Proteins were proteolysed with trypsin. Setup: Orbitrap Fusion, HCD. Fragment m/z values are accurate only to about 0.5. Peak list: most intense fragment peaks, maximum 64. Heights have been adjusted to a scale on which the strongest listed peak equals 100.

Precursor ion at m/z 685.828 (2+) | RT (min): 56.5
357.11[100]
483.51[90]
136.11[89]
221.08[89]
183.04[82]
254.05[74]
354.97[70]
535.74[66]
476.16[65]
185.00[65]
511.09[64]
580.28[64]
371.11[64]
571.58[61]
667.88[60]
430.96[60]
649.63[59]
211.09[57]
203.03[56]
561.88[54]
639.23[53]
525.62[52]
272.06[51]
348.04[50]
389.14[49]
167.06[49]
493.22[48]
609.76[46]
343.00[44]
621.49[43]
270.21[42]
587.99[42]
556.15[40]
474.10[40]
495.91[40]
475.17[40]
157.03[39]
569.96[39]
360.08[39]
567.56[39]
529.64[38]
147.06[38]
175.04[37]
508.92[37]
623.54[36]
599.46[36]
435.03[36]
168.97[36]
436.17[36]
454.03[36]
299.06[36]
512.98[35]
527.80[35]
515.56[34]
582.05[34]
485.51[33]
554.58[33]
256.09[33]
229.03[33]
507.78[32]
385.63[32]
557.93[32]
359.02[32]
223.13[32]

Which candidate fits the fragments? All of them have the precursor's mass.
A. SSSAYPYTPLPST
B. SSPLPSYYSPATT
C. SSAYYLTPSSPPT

B, namely SSPLPSYYSPATT. Counting the matched b and y ions gives 2 for A, 7 for B and 1 for C.

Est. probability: 0.99
Ions assigned:
221.08,y2
389.14,y4
476.16,y5
639.23,y6
175.04,b2
272.06,b3
157.03,b2-H2O
254.05,b3-H2O
147.06,a2
136.11,immonium Y